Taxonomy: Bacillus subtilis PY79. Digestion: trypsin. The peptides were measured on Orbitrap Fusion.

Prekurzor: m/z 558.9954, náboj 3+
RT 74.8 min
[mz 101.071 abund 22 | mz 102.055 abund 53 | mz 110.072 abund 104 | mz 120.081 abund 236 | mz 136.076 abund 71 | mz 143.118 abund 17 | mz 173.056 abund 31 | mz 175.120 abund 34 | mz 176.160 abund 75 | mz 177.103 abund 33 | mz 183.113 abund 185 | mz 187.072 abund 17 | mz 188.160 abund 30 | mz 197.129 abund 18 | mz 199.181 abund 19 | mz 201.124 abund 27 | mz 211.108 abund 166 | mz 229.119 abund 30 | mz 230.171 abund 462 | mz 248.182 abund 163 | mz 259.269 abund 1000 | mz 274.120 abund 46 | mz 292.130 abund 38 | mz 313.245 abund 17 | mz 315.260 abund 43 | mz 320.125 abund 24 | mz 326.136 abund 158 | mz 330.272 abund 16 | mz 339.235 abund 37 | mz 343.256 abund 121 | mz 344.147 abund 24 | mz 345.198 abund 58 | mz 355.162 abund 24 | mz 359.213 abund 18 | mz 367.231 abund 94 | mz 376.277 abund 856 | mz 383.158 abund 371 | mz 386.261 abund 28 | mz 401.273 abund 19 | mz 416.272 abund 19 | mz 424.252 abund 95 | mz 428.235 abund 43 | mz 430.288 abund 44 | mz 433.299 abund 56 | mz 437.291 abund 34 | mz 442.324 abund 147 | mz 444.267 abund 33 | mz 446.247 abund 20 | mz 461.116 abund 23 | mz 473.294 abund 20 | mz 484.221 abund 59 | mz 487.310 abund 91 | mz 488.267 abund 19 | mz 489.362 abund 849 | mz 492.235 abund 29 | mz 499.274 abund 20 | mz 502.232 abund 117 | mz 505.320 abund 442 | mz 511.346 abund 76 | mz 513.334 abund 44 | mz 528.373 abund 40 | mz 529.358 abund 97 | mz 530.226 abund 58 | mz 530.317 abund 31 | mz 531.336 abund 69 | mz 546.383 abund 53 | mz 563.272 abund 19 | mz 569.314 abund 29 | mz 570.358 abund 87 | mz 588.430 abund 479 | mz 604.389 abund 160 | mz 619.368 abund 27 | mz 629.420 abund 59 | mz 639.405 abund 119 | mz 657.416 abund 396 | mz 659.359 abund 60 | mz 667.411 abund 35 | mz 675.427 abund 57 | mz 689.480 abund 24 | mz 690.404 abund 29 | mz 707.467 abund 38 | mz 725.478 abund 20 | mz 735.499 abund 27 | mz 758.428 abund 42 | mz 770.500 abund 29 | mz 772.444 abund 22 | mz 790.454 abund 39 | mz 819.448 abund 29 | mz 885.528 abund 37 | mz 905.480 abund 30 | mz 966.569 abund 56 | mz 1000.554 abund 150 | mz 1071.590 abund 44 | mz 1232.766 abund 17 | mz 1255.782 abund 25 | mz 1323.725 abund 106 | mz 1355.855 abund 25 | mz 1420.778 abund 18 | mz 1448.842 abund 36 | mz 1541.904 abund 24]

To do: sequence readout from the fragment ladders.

Precursor neutral mass is 1673.964 Da (m/z 558.9954, charge state 3+).

y-ion ladder, read starting at the C-terminus, from H2O plus a proton (19.018):
y1 376.277: +357.259 = K(+229.16)
y2 505.320: +129.043 = E
y3 604.389: +99.069 = V
y4 675.427: +71.038 = A
y5 790.454: +115.027 = D
y6 905.480: +115.026 = D
Last y -> MH+ (whole peptide): 769.49 = unidentified residues

b series, read from the N-terminus, starting from a proton (1.007):
b1 343.256: +342.249 = L/I with the terminal +229.16
b2 442.324: +99.068 = V
b3 529.358: +87.034 = S
b4 657.416: +128.058 = Q
b5 770.500: +113.084 = L/I
b6 885.528: +115.028 = D
b7 1000.554: +115.026 = D
b8 1071.590: +71.036 = A
Taking water and the last b ion from MH+ leaves 585.37 = unidentified residues

So the match is [+229.1629]-IVSQIDDAVEK[+229.1629], and its mass works out to 1673.961 Da. The mass differences alone cannot distinguish L from I.

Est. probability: 99%
Annotation: 101.071 imm. Q | 102.055 imm. E | 230.171 intact tag | 315.260 a1 | 343.256 b1 | 344.147 internal IDD | 376.277 y1 | 442.324 b2 | 487.310 y2-H2O | 505.320 y2 | 511.346 b3-H2O | 529.358 b3 | 604.389 y3 | 629.420 a4 | 639.405 b4-H2O | 657.416 b4 | 675.427 y4 | 770.500 b5 | 772.444 y5-H2O | 790.454 y5 | 885.528 b6 | 905.480 y6 | 1000.554 b7 | 1071.590 b8